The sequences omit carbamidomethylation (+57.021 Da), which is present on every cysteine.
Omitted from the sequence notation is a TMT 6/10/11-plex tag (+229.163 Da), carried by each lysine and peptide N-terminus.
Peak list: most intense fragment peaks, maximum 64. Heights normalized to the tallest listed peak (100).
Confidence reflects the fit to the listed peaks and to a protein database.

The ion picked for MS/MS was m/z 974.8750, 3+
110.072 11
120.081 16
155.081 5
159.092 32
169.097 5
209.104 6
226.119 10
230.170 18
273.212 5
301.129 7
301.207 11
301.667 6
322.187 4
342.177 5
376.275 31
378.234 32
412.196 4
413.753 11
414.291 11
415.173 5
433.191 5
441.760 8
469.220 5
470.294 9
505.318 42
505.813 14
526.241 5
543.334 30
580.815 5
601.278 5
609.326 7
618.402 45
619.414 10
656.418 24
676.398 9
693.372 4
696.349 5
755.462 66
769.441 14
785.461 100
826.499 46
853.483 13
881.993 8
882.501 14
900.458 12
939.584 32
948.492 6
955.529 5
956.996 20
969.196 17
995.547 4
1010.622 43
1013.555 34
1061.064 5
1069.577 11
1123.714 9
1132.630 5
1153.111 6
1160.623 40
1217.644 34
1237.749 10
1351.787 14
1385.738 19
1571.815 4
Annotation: y1+ +K 376.275 | y2+ +E 505.318 | y3+ +L 618.402 | y4+ +H 755.462 | y4++ 378.234 | y5+ +A 826.499 | y5++ 413.753 | y6+ +L 939.584 | y6++ 470.294 | y7+ +A 1010.622 | y7++ 505.813 | y8+ +L 1123.714 | y9+ +N 1237.749 | y10+ +N 1351.787 | y10++ 676.398 | y11++ +W 769.441 | y13++ +PA 853.483 | y14++ +G 881.993 | y15++ +F 955.529 | y17++ +PM 1069.577 | b1+ +A 301.207 | b2+ +L 414.291 | b3+ +E 543.334 | b4+ +I 656.418 | b5+ +E 785.461 | b7+ +PM 1013.555 | b8+ +F 1160.623 | b9+ +G 1217.644 | b11+ +PA 1385.738 | b12+ +W 1571.815 | b19++ 1153.111 | y17-NH3++ 1061.064 | b7-H2O+ 995.547 | a1+ 273.212 | a8+ 1132.630 | prec-NH3+++ 969.196 | int GP 155.081 | int PA 169.097 | int AH 209.104 | int GPA 226.119 | int WN 301.129 | int LAH 322.187 | int NNL 342.177 | int GPAW 412.196 | int WNN 415.173 | int PMFG 433.191 | int PAWN 469.220 | int PMFGPA 601.278 | int PAWNNL 696.349 | imm. H 110.072 | imm. F 120.081 | imm. W 159.092 | whole tag 230.170 | y14++ 13C 882.501
Putative peptide: ALEIEPMFGPAWNNLALAHLEK
Confidence: 99%
Intensity explained: 92% | Backbone bonds with an ion: 19 of 21 | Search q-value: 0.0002 | Source protein: Tetratricopeptide repeat protein (DQK91_19610, A0A6P1ZFD9) | Organism: Oceanidesulfovibrio marinus | Observed mass: 2921.603 Da

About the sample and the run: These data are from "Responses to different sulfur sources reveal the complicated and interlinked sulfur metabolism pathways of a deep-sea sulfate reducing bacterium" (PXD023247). Species: Oceanidesulfovibrio marinus. Recorded for this sample: run type: fraction series; strain: CS1; material: cells. Enzymatic digestion was performed using trypsin. The measurements used Q Exactive Plus as the mass spectrometer and HCD for fragmentation.